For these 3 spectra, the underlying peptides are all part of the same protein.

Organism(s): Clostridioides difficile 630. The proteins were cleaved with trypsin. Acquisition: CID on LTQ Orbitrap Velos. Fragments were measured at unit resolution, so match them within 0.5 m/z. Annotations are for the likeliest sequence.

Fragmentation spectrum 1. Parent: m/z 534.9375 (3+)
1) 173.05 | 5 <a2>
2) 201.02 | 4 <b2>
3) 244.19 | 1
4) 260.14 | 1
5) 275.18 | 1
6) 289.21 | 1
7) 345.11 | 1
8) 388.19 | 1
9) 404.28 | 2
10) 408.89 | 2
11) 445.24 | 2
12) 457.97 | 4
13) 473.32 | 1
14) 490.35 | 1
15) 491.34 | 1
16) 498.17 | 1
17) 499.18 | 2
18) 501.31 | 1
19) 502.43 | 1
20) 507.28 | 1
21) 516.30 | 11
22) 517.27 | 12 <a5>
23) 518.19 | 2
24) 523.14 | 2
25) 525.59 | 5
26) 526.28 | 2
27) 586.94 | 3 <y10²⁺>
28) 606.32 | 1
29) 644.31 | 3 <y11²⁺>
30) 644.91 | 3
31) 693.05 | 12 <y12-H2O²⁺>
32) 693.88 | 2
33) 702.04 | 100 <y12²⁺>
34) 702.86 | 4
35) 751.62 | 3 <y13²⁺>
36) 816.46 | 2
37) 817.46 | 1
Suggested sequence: TVDDNNKPLSDKEK
Certainty: 0.99

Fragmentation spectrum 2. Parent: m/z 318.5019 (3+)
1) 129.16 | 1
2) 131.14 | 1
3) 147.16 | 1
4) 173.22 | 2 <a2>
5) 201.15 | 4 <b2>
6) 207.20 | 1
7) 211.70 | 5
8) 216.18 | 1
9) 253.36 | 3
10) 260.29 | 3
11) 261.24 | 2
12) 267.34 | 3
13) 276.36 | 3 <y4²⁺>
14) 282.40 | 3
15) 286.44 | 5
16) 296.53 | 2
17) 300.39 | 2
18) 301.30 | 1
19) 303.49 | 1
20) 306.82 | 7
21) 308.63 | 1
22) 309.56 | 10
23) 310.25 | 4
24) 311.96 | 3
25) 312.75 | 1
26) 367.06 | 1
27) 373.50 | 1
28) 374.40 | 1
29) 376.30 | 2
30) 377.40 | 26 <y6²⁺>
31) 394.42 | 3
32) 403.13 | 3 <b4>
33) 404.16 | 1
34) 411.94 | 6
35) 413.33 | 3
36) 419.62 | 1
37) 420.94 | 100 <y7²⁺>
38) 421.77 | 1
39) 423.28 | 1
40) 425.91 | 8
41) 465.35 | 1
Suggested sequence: ISSDEFKK
Certainty: 0.95

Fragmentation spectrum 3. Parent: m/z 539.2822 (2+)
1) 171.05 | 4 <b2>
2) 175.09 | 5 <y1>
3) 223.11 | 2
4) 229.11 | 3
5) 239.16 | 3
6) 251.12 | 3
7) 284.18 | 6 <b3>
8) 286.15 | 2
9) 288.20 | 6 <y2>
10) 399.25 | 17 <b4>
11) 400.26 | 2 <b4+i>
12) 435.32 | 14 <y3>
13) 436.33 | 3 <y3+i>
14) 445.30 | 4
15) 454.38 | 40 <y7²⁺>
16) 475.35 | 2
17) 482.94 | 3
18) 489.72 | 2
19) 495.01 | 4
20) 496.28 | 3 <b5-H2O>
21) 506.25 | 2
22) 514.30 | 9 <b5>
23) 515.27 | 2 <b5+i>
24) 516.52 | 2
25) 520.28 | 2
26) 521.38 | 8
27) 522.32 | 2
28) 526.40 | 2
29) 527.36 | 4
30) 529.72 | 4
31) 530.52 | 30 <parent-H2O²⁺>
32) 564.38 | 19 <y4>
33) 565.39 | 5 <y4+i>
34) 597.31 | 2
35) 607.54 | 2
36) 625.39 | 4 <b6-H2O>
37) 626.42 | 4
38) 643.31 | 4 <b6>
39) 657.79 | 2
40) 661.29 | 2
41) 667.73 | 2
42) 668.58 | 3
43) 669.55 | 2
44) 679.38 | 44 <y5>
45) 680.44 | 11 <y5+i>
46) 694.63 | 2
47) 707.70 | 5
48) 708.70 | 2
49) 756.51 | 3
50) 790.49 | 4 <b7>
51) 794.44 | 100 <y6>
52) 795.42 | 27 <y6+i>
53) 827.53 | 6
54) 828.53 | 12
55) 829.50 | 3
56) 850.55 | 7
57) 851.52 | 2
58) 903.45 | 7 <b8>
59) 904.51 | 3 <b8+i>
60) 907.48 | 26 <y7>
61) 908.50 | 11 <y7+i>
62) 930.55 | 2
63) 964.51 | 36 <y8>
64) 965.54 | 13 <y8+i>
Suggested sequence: LGIDDEFLR
Certainty: 0.99

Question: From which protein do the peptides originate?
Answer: Peptidylprolyl isomerase PrsA-like (prsA1, Q180Z8).

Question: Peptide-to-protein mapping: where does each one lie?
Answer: ISSDEFKK (36-43), LGIDDEFLR (129-137), TVDDNNKPLSDKEK (189-202).

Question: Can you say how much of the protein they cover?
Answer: 31 of 331 residues; coverage 9%.